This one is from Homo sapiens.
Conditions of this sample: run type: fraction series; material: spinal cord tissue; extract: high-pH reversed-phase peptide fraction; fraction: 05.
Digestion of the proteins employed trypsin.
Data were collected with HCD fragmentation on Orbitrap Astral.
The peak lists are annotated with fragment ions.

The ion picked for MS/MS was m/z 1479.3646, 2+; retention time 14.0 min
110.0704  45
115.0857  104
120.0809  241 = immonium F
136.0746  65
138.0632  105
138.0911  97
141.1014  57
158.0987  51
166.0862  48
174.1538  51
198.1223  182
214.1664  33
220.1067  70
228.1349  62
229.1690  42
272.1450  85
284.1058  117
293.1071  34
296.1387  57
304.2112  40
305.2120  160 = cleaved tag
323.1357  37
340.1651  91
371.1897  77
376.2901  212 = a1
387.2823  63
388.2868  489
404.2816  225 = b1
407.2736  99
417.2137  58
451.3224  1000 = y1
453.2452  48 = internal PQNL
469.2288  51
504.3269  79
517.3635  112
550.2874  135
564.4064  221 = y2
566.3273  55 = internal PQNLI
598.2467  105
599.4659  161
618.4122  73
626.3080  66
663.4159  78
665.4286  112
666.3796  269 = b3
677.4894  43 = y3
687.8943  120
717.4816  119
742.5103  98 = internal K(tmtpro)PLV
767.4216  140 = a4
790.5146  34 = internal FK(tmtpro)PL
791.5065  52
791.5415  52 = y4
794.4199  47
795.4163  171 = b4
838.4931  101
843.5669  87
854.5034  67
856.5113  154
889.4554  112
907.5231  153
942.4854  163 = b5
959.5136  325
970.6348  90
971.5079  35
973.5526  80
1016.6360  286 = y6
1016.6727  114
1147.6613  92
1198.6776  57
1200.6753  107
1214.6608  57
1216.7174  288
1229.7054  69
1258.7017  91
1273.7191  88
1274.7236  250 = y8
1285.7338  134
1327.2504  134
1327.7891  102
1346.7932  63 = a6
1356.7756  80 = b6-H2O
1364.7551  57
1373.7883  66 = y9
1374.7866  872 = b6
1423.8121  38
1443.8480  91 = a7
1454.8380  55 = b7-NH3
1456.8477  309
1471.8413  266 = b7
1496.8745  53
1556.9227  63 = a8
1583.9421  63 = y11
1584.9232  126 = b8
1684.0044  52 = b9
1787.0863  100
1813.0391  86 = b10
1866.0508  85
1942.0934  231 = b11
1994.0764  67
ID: (tmtpro)-VFDEFK(tmtpro)PLVEEPQNLIK(tmtpro) (firm)
Theoretical neutral mass: 2956.7095 Da
Matched intensity: 46%
Protein: Albumin (ALB, P02768)
Residues: 397-413
Protein's organism: Homo sapiens